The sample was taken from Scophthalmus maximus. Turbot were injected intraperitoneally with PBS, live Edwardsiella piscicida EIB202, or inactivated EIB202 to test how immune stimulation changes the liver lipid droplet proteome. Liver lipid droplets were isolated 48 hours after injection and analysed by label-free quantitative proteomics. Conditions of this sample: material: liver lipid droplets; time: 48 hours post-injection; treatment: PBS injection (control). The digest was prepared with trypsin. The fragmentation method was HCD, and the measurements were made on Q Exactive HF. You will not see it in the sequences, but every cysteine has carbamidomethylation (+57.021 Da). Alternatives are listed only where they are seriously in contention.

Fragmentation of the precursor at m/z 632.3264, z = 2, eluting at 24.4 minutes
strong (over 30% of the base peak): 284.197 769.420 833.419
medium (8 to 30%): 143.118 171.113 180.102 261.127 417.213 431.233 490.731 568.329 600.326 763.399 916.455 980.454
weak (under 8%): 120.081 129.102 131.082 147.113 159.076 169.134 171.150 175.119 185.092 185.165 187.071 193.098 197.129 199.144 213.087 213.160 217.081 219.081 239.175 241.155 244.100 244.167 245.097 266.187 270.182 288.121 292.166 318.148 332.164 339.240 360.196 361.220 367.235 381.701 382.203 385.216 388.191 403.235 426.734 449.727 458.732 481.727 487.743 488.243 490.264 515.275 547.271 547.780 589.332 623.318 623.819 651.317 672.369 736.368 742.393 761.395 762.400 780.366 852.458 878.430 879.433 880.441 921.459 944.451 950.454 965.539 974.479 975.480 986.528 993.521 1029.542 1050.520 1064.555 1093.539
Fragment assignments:
143.12,a2
171.11,b2
175.12,y1
185.17,internal-VL-CO
213.16,internal-VL
217.08,internal-ES
245.10,internal-M[+15.9949]P
261.13,internal-LM[+15.9949]
266.19,b3-H2O
284.20,b3
360.20,internal-VLM[+15.9949]
361.22,y3
367.24,b4-CH4SO
385.22,y7-CH4SO^2
403.24,a4
417.21,y7^2
431.23,b4
458.73,y8-CH4SO^2
481.73,y8-H2O^2
490.26,y4
490.73,y8^2
515.28,y9-CH4SO^2
547.27,y9^2
589.33,y5
600.33,parent-CH4SO^2
623.32,parent-H2O^2
623.82,parent-NH3^2
672.37,y6-CH4SO
736.37,y6
769.42,y7-CH4SO
833.42,y7
916.46,y8-CH4SO
980.45,y8
1029.54,y9-CH4SO
1093.54,y9
Best match: AVLM[+15.9949]PM[+15.9949]VESVR
ID confidence: 0.99
Competing matches: nothing close
PTMs: oxidation on M4 and oxidation on M6; Elemental formula: C53H94N14O17S2; Theoretical neutral mass: 1262.6363 Da; Bonds covered: 8 of 10; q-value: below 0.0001; Measured neutral mass: 1262.638 Da; Stretches of unproven order: A1-V2, S9-V10